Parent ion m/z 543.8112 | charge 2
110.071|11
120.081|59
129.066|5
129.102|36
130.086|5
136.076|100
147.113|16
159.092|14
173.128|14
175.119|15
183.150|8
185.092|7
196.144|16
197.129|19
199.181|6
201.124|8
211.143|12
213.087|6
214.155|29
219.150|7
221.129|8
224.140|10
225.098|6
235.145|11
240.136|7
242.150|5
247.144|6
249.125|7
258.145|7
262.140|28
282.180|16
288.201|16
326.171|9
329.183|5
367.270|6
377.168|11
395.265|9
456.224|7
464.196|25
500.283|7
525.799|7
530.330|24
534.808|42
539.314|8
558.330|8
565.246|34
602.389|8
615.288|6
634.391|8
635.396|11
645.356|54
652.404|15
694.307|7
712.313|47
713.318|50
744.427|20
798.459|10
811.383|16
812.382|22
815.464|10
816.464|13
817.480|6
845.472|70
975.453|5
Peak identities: 845.47 (y7), 645.36 (y5), 534.81 (parent-H2O^2+), 214.16 (a2), 530.33 (y4), 744.43 (y6), 288.20 (y2), 175.12 (y1), 224.14 (b2-H2O), 326.17 (b3-NH3), 242.15 (b2)
Call: QITVDELLR (confidence 99%)
Mods: none
Explained intensity: 27%
Backbone bonds with an ion: 6 of 8
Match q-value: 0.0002
Measured neutral mass: 1085.608 Da
Likely co-fragmented peptide: EKPLALYVFTSDDK, 3+, precursor 542.62. Ions: 147.11 (y1), 258.15 (b2), 262.14 (y2), 377.17 (y3), 464.20 (y4), 565.25 (y5), 652.40 (b6), 712.31 (y6), 811.38 (y7), 815.46 (b7)

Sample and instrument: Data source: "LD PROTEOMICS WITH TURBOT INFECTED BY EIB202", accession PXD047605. Species of origin: Scophthalmus maximus. Sample details: material: liver lipid droplets; time: 48 hours post-injection; treatment: PBS injection (control). Proteins were proteolysed with trypsin. How were the spectra acquired? On Q Exactive HF, using HCD.